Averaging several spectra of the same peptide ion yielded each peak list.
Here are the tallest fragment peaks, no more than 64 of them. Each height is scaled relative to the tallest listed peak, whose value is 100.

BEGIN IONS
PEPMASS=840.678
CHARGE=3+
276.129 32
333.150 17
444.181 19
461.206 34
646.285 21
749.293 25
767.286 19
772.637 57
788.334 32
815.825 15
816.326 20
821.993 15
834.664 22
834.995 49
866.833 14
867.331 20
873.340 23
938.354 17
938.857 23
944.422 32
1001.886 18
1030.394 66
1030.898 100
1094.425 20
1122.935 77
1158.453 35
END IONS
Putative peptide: GFAGQGQEDC(+57.02)HC(+57.02)TQGVYSFDEK
Certainty: 0.99
Share of listed intensity explained: 79% | Backbone bonds with an ion: 10 of 21 | Residues the ladder does not order: G1-F2, C10-Q14, G15-V16, Y17-K22
Fragment matches:
mz,ion
276.13,b3
333.15,b4
444.18,b5-NH3
461.21,b5
646.29,b7
772.64,y20³⁺
788.33,y6
815.83,y13²⁺
816.33,y13²⁺ 13C
834.66,precursor-H2O³⁺
835.00,precursor-NH3³⁺
866.83,b16²⁺
867.33,b16²⁺ 13C
873.34,y14²⁺
944.42,y8
1001.89,y16²⁺
1030.39,y17²⁺
1030.90,y17²⁺ 13C
1094.43,y18²⁺
1158.45,y20²⁺

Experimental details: Source organism: Zea mays. Precursors were fragmented using CID.